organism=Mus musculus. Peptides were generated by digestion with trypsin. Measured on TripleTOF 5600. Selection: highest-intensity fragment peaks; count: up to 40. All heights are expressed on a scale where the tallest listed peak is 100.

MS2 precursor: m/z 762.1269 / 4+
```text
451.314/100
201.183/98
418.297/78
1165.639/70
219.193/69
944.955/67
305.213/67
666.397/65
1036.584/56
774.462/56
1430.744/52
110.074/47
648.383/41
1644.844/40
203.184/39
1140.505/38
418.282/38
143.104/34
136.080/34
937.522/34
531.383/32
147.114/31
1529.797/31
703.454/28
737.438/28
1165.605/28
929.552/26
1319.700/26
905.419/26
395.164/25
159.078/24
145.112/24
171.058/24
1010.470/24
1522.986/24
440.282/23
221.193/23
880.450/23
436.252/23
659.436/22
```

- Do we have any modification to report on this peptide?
  Yes, an iTRAQ 8-plex tag on the N-terminus and an iTRAQ 8-plex tag on K21.

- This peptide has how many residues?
  Residue count: 21.

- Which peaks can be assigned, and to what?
  110.074 [H immonium], 305.213 [cleaved tag], 395.164 [int(EHQ)], 418.297 [b1], 451.314 [y1], 531.383 [b2], 648.383 [y3-H2O], 659.436 [b3], 666.397 [y3], 737.438 [y4], 774.462 [b4], 880.450 [b12++], 937.522 [b5], 944.955 [b13++], 1010.470 [b14++], 1036.584 [b6], 1165.639 [b7], 1430.744 [b9], 1529.797 [b10], 1644.844 [b11]

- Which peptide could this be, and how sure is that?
  [+304.2054]-ILQDYVEHQVDDEMMSAASQK[+304.2054] [99%]